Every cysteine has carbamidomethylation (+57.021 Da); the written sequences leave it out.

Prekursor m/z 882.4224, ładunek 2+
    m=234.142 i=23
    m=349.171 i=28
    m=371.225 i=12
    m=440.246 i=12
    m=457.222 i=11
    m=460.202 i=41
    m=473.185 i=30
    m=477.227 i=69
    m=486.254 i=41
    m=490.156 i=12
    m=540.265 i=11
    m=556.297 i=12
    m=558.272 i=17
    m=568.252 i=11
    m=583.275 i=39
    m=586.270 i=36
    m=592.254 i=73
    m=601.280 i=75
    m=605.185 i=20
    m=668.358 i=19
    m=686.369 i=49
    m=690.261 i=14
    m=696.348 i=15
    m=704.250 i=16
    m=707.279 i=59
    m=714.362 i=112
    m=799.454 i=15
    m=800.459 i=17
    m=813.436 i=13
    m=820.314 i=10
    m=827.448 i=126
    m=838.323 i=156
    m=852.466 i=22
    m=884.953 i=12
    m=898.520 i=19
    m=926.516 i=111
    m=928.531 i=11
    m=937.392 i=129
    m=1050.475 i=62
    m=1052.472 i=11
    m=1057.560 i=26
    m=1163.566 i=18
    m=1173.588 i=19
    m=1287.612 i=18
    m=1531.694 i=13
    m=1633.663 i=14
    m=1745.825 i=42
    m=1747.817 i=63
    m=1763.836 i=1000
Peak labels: 234.142 y(2); 349.171 y(3); 477.227 y(4); 592.254 y(5); 707.279 y(6); 838.323 y(7); 937.392 y(8); 1050.475 y(9); 1163.566 y(10); 371.225 b(3); 486.254 b(4); 601.280 b(5); 714.362 b(6); 827.448 b(7); 926.516 b(8); 1057.560 b(9); 1287.612 b(11); 460.202 y(4)-NH3; 690.261 y(6)-NH3; 820.314 y(7)-H2O; 583.275 b(5)-H2O; 696.348 b(6)-H2O; 686.369 a(6); 799.454 a(7); 898.520 a(8); 1763.836 precursor; 473.185 int LEDD; 490.156 int MDDQ
Candidates, best first:
* KLEDDILVMDDQN(deam)SK, 0.95
Modified residues: deamidation on N13; Elemental formula: C73H122N18O30S; Calculated monoisotopic mass: 1762.8295 Da; Error: +0.4 ppm; Intensity explained: 86%; Protein: Myosin-11 (Myh11, O08638); Residues: 982-996; Species: Mus musculus; Precursor neutral mass: 1762.830 Da

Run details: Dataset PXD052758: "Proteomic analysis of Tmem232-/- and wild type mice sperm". Taxon: Mus musculus. Conditions of this sample: material: sperm from caudal epididymis; time: 8 weeks old; multiplexed genotypes: Tmem232 knockout and wild type. The peptides come from proteins digested with trypsin. These spectra were measured on timsTOF Pro. These are deconvoluted peaks, so an ion of higher charge, the precursor included, can appear at its 1+ m/z.